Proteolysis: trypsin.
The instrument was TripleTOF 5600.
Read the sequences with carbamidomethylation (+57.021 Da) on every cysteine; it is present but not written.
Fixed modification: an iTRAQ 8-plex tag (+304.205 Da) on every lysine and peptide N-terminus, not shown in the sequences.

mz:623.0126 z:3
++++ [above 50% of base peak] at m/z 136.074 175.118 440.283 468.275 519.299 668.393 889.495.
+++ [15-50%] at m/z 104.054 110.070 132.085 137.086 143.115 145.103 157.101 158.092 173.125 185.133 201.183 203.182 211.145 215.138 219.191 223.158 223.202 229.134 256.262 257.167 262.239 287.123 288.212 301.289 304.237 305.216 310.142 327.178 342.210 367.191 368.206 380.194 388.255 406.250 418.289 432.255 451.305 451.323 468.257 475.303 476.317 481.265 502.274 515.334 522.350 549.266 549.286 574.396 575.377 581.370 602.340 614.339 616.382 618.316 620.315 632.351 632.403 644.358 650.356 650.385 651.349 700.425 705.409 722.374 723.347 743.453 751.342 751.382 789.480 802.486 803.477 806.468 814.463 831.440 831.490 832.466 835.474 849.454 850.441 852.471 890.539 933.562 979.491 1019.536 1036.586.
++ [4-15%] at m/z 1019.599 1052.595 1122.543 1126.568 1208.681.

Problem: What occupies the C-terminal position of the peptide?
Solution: R (arginine).

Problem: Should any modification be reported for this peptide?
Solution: No, none.

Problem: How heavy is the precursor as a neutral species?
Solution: 1866.016 Da [(m/z − 1.00728) × 3].

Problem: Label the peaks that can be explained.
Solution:
m/z 175.118: y1
m/z 432.255: y4
m/z 802.486: y8
m/z 889.495: y9
m/z 1036.586: y10
m/z 468.275: b1
m/z 581.370: b2
m/z 668.393: b3
m/z 831.440: b4
m/z 158.092: y1-NH3
m/z 1019.536: y10-NH3
m/z 650.385: b3-H2O
m/z 440.283: a1
m/z 136.074: imm Y

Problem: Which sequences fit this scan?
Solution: YISYFSGLLSGSIR
How sure: confident, 99%

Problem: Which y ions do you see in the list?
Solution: y1, y4, y8, y9 and y10.